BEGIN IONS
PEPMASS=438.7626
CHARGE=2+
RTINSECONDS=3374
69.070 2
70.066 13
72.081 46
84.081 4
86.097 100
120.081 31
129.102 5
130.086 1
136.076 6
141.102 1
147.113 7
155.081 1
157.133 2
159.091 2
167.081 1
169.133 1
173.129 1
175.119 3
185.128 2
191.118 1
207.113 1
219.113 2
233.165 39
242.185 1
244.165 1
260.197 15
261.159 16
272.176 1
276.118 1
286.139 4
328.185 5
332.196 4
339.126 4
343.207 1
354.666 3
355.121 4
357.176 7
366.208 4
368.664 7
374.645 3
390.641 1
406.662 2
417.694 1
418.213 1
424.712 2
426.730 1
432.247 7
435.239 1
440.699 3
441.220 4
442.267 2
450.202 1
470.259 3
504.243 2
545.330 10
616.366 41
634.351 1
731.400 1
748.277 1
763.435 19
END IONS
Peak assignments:
86.097,imm(L/I)
616.366,y6
233.165,a2
120.081,imm(F)
763.435,y7
261.159,b2
260.197,y2
545.330,y5
432.247,y4
357.176,int ALGD
147.113,y1
129.102,y1-H2O
332.196,b3
286.139,int LGD
84.081,imm(K-NH3)
219.113,int FA
157.133,int AL-CO
185.128,int AL
130.086,y1-NH3
242.185,y2-H2O
191.118,int FA-CO
Assignment: IFALGDLK
Match confidence: secure
Runners-up: n/a
Modifications: none
Chemical formula: C42H69N9O11
Theoretical neutral mass: 875.5117 Da
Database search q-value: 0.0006
Protein's organism: Synechocystis sp.
Observed mass: 875.511 Da
Stretches of unproven order: G5-D6

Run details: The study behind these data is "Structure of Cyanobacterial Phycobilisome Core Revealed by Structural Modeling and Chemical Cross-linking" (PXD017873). Sampled organism(s): Synechocystis sp. PCC 6803 substr. GT-S. Recorded for this sample: treatment: BS3 chemical cross-linking. enzyme=trypsin. Analysis was carried out on Q Exactive HF.